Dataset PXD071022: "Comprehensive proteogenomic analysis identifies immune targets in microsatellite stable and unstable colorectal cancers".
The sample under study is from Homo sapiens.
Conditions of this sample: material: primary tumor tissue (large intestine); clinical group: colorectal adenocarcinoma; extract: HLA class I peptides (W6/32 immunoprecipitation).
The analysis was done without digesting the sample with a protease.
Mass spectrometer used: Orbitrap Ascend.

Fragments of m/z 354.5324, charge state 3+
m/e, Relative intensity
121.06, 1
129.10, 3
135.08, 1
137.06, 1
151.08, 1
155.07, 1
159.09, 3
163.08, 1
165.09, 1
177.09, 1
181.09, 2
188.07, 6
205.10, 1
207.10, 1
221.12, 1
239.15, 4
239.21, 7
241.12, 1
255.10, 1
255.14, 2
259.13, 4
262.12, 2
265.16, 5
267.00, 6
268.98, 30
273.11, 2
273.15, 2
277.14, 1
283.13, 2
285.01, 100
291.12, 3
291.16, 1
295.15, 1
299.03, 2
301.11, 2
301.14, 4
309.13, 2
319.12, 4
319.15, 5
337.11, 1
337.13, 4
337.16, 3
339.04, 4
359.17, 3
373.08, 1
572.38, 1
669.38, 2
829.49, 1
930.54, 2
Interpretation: MTTKKIPGW
Conf.: good, 90%
Runners-up: nothing close
Modifications: none
Chemical formula: C49H80N12O12S
Precursor mass error: +1.3 ppm
Cleavages seen: 5 of 8
Protein: Krueppel-like factor 11 (KLF11, O14901)
Position in protein: 477-485
Organism: Homo sapiens
Matched peaks:
- immonium W, 159.09
- y1, 205.10
- y2, 262.12
- y3, 359.17
- y7, 829.49
- y8, 930.54